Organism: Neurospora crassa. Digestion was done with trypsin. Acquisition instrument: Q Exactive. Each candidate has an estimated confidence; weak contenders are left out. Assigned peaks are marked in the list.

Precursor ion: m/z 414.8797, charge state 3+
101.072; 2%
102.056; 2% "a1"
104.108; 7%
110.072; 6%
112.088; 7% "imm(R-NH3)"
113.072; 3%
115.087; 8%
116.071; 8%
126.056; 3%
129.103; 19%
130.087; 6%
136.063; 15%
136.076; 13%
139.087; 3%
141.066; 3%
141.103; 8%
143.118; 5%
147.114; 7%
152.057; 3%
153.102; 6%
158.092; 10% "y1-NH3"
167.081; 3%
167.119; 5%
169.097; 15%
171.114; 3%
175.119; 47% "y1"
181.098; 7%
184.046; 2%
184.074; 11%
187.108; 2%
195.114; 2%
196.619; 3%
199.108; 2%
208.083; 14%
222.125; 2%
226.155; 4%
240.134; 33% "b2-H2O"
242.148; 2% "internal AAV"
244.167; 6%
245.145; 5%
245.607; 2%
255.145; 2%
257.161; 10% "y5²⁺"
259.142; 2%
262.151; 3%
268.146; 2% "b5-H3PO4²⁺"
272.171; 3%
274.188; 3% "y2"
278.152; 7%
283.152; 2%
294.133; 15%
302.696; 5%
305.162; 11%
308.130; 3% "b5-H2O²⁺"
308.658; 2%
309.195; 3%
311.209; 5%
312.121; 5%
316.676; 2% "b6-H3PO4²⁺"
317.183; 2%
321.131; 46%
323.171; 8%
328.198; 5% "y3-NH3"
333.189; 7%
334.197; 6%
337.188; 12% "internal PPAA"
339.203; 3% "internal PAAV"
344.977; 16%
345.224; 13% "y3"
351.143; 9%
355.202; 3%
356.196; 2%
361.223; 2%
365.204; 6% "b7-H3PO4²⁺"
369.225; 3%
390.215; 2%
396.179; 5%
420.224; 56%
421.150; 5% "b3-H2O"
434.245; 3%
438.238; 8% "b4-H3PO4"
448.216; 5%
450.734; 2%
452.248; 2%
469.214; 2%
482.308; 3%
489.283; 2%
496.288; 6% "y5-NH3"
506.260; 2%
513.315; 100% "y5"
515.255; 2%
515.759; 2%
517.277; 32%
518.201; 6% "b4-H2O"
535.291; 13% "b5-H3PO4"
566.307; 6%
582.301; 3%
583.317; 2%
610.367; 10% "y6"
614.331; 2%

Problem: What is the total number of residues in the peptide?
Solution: Residues: 11.

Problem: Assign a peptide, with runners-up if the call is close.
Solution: EKT[+79.9663]PPPPAAVR [99%]

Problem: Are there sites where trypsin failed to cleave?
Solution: Missed cleavages: 1; C-terminal to K2.

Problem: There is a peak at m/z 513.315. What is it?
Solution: The peak at m/z 513.315 is the ion y5, which here means the last 5 residues (PAAVR), charge 1+.

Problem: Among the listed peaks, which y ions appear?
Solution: y1, y2, y3, y5 and y6.

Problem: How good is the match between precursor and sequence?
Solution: m/z calculated: 414.8796. Resulting error: +0.3 ppm.